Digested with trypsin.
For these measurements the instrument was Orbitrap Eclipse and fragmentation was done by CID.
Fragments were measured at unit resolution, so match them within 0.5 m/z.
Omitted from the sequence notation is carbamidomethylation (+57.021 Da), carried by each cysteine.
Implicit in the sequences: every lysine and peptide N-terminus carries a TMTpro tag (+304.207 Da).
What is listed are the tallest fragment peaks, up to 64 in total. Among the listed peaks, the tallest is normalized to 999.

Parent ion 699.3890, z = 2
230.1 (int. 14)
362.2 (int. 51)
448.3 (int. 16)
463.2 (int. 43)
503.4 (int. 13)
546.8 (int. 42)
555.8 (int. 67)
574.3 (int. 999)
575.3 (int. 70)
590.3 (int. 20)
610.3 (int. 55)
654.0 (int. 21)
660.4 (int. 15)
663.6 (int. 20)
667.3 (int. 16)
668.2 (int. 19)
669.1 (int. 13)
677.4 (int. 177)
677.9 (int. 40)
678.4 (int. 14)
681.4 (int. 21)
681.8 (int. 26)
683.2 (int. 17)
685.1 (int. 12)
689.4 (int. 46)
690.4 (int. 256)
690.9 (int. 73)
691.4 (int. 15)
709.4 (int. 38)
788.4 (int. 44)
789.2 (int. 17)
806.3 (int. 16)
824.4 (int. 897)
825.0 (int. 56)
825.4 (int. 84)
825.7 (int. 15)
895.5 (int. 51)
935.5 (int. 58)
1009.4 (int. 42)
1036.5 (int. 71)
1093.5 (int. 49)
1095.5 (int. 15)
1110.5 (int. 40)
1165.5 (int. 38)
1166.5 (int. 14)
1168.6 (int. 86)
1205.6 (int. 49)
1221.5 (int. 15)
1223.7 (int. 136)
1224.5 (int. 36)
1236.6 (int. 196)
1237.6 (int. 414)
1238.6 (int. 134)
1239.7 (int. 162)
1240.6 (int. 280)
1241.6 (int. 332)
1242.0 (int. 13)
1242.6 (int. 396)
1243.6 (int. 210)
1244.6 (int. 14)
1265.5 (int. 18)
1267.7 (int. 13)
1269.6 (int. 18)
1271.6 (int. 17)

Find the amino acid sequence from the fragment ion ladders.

For the precursor at m/z 699.3890 in charge state 2+, the neutral mass is 1396.763 Da.

With water plus a proton (19.018) as the starting point, the y ladder from the C-terminus reads:
y 574.3: +555.3 = residues left unassigned
y 689.4: +115.1 = D
y 788.4: +99.0 = V
y 935.5: +147.1 = F
y 1036.5: +101.0 = T
Whole peptide (MH+) minus the last y ion: 361.3 = G with the terminal +304.21

From the N-terminus, the b series, with one proton (1.007) as its origin:
b1 362.2: +361.2 = G with the terminal +304.21
b2 463.2: +101.0 = T
b3 610.3: +147.1 = F
b4 709.4: +99.1 = V
b5 824.4: +115.0 = D
b6 895.5: +71.1 = A
b7 1009.4: +113.9 = N
b8 1110.5: +101.1 = T
b9 1223.7: +113.2 = L/I
Subtracting water and the last b ion from MH+: 156.1 = R

GTFVDANTLR matches; calculated mass 1396.764 Da. The steps do not tell L from I, so the letters chosen there are not shown by the ladders.

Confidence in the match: 0.99
Fragment ions: b1 362.2, b2 463.2, y5 574.3, y5+i 575.3, b3 610.3, a4 681.4, y6 689.4, precursor-18^2 690.4, b4 709.4, y7 788.4, b5 824.4, b6 895.5, y8 935.5, b7 1009.4, y9 1036.5, b8-17 1093.5, b8 1110.5, b9-18 1205.6, b9 1223.7, b9+i 1224.5